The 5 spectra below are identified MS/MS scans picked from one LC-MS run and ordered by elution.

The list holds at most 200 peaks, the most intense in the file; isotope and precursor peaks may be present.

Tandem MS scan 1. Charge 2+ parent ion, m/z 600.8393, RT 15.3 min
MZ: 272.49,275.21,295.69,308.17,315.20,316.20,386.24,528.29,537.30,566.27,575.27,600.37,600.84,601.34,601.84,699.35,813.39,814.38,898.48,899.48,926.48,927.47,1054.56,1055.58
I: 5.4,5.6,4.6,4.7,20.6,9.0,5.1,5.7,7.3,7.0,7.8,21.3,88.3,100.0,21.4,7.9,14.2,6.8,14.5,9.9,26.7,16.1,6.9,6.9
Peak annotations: 275.21 y2, 600.84 precursor 2+, 601.34 precursor 2+ iso1, 601.84 precursor 2+ iso2, 699.35 b6, 813.39 b7, 898.48 a8, 899.48 a8 iso1, 926.48 b8, 927.47 b8 iso1, 1054.56 b9
Peptide call: RGQEVENLKK
Match confidence: 90%

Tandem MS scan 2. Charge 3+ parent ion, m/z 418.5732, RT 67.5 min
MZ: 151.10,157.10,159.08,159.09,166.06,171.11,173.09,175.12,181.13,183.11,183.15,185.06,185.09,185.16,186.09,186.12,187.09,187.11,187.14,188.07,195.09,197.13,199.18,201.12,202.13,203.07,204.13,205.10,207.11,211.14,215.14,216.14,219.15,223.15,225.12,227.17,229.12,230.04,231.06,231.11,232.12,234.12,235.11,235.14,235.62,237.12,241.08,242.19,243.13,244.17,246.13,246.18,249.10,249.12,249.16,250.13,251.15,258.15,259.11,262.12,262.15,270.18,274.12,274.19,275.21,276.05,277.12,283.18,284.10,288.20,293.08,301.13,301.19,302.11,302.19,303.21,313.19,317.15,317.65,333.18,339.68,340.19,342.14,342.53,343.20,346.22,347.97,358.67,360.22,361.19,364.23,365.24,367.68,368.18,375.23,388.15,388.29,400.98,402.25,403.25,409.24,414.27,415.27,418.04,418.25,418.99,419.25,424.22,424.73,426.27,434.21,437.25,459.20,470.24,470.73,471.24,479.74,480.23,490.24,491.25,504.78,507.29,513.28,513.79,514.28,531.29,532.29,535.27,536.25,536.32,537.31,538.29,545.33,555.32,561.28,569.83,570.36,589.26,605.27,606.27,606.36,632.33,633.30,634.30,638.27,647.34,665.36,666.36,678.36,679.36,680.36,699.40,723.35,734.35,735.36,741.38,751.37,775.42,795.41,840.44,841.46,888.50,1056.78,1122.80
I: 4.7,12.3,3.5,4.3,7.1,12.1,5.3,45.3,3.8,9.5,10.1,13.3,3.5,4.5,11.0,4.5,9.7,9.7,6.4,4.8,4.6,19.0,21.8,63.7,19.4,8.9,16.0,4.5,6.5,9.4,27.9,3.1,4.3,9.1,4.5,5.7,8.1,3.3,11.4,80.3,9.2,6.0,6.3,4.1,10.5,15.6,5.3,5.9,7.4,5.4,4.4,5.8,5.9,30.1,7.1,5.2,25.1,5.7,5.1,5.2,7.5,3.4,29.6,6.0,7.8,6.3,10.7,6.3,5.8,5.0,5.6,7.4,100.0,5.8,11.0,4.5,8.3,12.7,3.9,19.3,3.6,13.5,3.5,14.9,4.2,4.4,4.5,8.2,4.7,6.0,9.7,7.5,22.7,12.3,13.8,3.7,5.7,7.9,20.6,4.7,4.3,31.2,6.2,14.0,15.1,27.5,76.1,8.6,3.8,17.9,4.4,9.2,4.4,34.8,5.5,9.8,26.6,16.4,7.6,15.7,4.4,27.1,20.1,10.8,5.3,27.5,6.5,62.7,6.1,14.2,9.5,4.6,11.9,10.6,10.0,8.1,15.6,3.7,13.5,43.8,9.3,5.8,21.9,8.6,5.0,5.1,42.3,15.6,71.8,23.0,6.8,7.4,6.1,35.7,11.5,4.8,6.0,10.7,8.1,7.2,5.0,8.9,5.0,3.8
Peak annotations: 151.10 y3 2+, 157.10 b3 2+, 186.12 y2-H2O, 187.11 y2-NH3, 204.13 y2, 216.14 b2, 283.18 y3-H2O, 301.19 y3, 302.19 y3 iso1, 313.19 b3, 409.24 b4-NH3, 414.27 y4, 415.27 y4 iso1, 426.27 b4, 537.31 b5-H2O, 538.29 b5-NH3, 555.32 b5, 570.36 y6, 699.40 y7, 741.38 b7, 840.44 b8
Peptide call: KSPLEEGVLPGK
Match confidence: 98%
Probable co-eluting peptide: LLHIEEELKK/3 at m/z 417.92, with 227.17 b2, 275.21 y2, 364.23 b3, 388.29 y3, 606.36 b5, 775.42 y6, 888.50 y7

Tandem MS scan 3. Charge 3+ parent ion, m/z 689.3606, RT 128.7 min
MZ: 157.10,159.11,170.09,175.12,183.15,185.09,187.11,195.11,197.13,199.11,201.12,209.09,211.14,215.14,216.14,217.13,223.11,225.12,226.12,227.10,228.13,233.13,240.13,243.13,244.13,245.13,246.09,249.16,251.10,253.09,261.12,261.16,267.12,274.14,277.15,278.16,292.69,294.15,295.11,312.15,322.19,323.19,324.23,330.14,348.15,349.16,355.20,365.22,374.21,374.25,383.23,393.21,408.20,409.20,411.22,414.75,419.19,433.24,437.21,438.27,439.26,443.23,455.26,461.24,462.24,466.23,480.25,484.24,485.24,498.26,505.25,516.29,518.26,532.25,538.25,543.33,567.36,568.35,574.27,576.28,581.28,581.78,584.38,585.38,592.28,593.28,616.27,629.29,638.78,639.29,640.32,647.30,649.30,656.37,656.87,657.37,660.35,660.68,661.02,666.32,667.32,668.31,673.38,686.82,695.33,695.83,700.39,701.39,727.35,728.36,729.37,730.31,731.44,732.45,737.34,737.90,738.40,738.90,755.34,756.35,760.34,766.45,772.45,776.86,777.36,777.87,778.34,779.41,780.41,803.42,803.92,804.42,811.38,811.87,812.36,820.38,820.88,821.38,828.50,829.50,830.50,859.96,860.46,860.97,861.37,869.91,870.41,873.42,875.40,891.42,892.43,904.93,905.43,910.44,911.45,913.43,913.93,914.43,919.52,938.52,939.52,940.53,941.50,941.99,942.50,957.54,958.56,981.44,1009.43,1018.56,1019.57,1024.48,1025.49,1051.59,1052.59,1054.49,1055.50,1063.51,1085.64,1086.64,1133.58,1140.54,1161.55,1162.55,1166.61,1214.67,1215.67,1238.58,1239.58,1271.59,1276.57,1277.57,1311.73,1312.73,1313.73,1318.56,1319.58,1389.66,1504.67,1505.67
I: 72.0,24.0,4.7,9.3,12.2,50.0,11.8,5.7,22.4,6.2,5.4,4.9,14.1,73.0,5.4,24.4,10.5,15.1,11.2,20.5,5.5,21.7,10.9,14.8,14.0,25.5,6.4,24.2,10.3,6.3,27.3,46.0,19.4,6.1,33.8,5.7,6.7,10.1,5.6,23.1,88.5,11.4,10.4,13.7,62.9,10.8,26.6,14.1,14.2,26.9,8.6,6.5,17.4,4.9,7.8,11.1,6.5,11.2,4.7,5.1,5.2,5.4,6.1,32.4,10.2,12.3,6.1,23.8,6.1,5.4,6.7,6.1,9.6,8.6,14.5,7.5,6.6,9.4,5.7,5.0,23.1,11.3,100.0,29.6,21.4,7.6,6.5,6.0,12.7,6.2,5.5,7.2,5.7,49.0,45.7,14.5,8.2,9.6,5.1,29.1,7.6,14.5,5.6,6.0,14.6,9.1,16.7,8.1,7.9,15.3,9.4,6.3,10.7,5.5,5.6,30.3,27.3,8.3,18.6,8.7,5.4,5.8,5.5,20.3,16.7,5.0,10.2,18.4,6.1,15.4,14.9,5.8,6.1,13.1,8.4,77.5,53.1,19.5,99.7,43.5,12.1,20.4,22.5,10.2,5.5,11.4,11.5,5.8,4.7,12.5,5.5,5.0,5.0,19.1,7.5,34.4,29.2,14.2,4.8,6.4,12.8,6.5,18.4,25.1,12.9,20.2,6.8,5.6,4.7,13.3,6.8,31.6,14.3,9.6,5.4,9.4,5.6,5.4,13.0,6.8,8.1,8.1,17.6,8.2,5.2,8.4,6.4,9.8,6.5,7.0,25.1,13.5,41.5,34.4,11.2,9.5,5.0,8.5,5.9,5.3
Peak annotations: 157.10 a2, 185.09 b2, 244.13 y2-NH3, 261.16 y2, 292.69 y5 2+, 324.23 internal PIL, 330.14 b3-H2O, 348.15 b3, 349.16 b3 iso1, 355.20 internal PEK, 374.21 internal PYL, 408.20 internal YLM, 409.20 internal YLM iso1, 414.75 y7 2+, 433.24 a4, 438.27 internal PILN, 443.23 b4-H2O, 455.26 internal PFPI, 461.24 b4, 462.24 b4 iso1, 484.24 internal PEKE, 485.24 internal PEKE iso1, 505.25 internal PYLM, 518.26 internal YPEK, 543.33 y9 2+, 568.35 internal PFPIL, 574.27 b5-H2O, 584.38 y5, 585.38 y5 iso1, 592.28 b5, 593.28 b5 iso1, 656.37 y11 2+, 656.87 y11 2+ iso1, 657.37 y11 2+ iso2, 660.35 y16 3+, 660.68 y16 3+ iso1, 661.02 y16 3+ iso2, 668.31 b11 2+, 727.35 a6, 728.36 internal PEKEPF, 731.44 y6, 732.45 y6 iso1, 737.34 b6-H2O, 737.90 y12 2+, 738.40 y12 2+ iso1, 738.90 y12 2+ iso2, 755.34 b6, 756.35 b6 iso1, 803.42 y13 2+, 803.92 y13 2+ iso1, 804.42 y13 2+ iso2, 828.50 y7, 829.50 y7 iso1, 830.50 y7 iso2, 859.96 y14 2+, 860.46 y14 2+ iso1, 860.97 y14 2+ iso2, 939.52 y8-H2O, 940.53 y8-H2O iso1, 941.50 y15 2+, 941.99 y15 2+ iso1, 942.50 y15 2+ iso2, 957.54 y8, 981.44 b8, 1085.64 y9, 1086.64 y9 iso1, 1214.67 y10, 1215.67 y10 iso1, 1238.58 b10, 1239.58 b10 iso1, 1311.73 y11, 1312.73 y11 iso1, 1313.73 y11 iso2
Peptide call: SPYLMYPEKEPFPILNK
Match confidence: 99%

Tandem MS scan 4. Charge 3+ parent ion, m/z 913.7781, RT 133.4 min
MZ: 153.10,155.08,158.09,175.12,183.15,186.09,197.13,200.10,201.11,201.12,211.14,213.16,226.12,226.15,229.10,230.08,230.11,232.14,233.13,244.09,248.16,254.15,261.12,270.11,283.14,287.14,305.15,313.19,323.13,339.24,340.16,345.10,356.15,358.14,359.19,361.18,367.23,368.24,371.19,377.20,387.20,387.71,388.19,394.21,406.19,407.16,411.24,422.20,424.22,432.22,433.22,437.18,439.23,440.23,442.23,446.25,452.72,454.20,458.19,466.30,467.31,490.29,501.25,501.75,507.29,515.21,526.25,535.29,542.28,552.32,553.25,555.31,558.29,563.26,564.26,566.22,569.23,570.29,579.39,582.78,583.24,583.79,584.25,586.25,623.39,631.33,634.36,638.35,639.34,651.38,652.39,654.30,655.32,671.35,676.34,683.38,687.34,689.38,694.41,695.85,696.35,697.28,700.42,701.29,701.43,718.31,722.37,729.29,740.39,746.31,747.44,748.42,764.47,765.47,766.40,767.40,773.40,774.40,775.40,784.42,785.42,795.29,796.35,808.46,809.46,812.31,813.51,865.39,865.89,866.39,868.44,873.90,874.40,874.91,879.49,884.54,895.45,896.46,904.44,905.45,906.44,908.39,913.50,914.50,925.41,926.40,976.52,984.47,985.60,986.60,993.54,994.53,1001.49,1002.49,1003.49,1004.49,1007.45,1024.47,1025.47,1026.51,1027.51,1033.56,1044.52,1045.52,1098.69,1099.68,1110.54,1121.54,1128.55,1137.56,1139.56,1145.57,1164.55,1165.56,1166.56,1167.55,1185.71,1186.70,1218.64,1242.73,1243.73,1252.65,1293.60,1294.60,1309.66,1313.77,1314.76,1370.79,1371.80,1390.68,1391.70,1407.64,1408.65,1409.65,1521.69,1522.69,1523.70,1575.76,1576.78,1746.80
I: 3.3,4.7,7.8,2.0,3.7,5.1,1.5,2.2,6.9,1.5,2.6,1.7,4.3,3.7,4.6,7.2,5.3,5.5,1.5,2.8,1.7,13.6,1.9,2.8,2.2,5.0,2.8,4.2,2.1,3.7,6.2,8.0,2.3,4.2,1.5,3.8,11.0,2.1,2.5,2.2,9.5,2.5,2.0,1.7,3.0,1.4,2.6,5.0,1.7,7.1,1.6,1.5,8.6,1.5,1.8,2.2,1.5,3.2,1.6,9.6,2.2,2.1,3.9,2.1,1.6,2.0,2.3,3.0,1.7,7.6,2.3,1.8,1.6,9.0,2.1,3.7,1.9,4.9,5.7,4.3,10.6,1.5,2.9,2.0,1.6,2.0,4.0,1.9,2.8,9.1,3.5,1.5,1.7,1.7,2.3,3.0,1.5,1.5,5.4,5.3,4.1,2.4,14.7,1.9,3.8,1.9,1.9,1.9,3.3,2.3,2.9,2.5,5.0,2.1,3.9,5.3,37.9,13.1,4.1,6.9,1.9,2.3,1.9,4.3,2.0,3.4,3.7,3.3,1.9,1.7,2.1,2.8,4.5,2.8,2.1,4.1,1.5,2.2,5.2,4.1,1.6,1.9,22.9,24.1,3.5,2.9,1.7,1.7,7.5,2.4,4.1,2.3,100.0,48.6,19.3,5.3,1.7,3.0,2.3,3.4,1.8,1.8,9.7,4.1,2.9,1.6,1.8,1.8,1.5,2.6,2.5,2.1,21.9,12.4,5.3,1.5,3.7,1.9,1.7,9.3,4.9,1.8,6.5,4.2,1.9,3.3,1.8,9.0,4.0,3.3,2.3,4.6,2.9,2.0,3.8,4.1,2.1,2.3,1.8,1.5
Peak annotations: 155.08 internal PG, 158.09 a2, 175.12 y1, 183.15 internal PI-CO, 186.09 b2, 211.14 internal PI, 213.16 internal VI, 226.12 internal PQ, 230.08 internal DN, 232.14 y2, 233.13 internal YP-CO, 244.09 internal NE, 254.15 internal PGV, 261.12 internal YP, 283.14 b3, 323.13 b4-NH3, 340.16 b4, 358.14 internal NNE, 361.18 y3, 367.23 internal PGVI, 368.24 internal PGVI iso1, 387.20 y7 2+, 387.71 y7 2+ iso1, 407.16 internal NEY, 411.24 a5, 422.20 b5-NH3, 432.22 y4, 433.22 y4 iso1, 439.23 b5, 440.23 b5 iso1, 442.23 internal VIDN, 452.72 y8 2+, 454.20 internal NPQN, 466.30 internal PGVIV, 467.31 internal PGVIV iso1, 501.25 y9 2+, 501.75 y9 2+ iso1, 535.29 b6-NH3, 552.32 b6, 563.26 y5, 564.26 y5 iso1, 579.39 internal PGVIVI, 582.78 y10 2+, 583.24 internal PQNNE, 623.39 a7, 634.36 b7-NH3, 651.38 b7, 652.39 b7 iso1, 676.34 y6, 746.31 internal PQNNEY, 747.44 b8-NH3, 764.47 b8, 765.47 b8 iso1, 773.40 y7, 774.40 y7 iso1, 775.40 y7 iso2, 865.39 y15-NH3 2+, 865.89 y15-NH3 2+ iso1, 866.39 y15-NH3 2+ iso2, 873.90 y15 2+, 874.40 y15 2+ iso1, 874.91 y15 2+ iso2, 879.49 b9, 904.44 y8, 905.45 y8 iso1, 976.52 b10-NH3, 984.47 y9-NH3, 993.54 b10, 994.53 b10 iso1, 1001.49 y9, 1002.49 y9 iso1, 1003.49 y9 iso2, 1004.49 y9 iso3, 1164.55 y10, 1165.56 y10 iso1, 1166.56 y10 iso2, 1218.64 b12, 1293.60 y11, 1294.60 y11 iso1, 1407.64 y12, 1408.65 y12 iso1, 1409.65 y12 iso2, 1521.69 y13, 1522.69 y13 iso1, 1523.70 y13 iso2, 1575.76 b15, 1576.78 b15 iso1, 1746.80 y15
Peptide call: NAPGVIVIDNPQNNEYPMPIMAEGR
Match confidence: 99%

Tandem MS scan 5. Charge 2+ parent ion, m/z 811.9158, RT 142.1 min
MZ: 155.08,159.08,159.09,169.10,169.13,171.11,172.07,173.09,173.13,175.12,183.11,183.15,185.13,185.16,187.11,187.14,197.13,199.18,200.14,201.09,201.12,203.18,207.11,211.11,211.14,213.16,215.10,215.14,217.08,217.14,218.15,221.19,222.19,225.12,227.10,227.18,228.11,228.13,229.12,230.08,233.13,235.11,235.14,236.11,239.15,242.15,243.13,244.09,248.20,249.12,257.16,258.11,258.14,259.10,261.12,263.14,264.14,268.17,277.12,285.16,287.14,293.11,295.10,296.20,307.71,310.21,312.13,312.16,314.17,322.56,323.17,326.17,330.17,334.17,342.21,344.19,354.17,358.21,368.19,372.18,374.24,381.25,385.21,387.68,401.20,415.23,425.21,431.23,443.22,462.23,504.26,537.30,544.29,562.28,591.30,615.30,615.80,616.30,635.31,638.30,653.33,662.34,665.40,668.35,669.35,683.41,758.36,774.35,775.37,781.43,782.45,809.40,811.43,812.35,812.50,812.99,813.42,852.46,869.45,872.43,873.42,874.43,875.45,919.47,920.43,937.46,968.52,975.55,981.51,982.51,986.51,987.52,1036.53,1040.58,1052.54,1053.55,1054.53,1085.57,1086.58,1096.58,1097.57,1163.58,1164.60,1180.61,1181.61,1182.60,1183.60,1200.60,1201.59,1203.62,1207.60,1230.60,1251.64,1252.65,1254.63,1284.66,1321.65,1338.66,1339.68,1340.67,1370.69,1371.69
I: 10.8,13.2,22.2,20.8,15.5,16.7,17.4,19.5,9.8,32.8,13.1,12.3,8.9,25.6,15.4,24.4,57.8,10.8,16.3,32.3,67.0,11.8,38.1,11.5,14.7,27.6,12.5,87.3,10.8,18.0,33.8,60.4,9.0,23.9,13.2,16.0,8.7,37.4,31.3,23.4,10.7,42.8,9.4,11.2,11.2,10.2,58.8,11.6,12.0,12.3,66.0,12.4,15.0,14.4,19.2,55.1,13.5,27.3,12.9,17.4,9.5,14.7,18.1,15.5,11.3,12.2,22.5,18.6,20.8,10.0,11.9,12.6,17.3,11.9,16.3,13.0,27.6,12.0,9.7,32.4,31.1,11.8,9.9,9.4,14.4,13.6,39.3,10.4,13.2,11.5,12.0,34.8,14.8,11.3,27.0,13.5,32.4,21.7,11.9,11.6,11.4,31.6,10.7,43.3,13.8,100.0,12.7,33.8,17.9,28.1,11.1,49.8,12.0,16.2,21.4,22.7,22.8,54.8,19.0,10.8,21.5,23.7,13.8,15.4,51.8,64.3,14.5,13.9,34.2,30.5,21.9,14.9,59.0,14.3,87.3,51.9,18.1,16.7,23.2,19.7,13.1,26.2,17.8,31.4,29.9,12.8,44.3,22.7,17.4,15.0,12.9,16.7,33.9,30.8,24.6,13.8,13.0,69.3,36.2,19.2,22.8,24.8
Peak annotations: 172.07 b3, 200.14 y2-H2O, 201.12 y2-NH3, 218.15 y2, 228.13 internal GGI, 257.16 a4, 258.14 internal GIS, 285.16 b4, 287.14 internal SAQ, 314.17 internal EAI, 374.24 y4, 415.23 a6, 443.22 b6, 537.30 y5, 668.35 y6, 669.35 y6 iso1, 781.43 y7, 852.46 y8, 937.46 b11-H2O, 981.51 y9, 982.51 y9 iso1, 1052.54 y10, 1053.55 y10 iso1, 1163.58 y11-NH3, 1180.61 y11, 1181.61 y11 iso1, 1251.64 y12, 1252.65 y12 iso1, 1321.65 y13-NH3, 1338.66 y13
Peptide call: GGGISAQAEAIMYGVAK
Match confidence: 99%
Probable co-eluting peptide: YAIEVQEDIGLDVLVHGEFER/3 at m/z 811.08, with 175.12 y1, 235.11 b2, 774.35 y6, 873.42 y7, 1085.57 y9, 1200.60 y10

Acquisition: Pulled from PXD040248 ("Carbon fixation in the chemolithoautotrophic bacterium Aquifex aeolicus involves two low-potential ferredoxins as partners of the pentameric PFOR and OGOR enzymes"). Sample origin: Aquifex aeolicus. Experimental condition: strain: VF5; material: cells; medium: SME mineral medium with thiosulfate under H2/CO2; time: late exponential phase; extract: total protein extract (5% SDS), S-Trap digestion. Protein cleavage by trypsin. The spectra come from Q Exactive, and fragmentation was by HCD.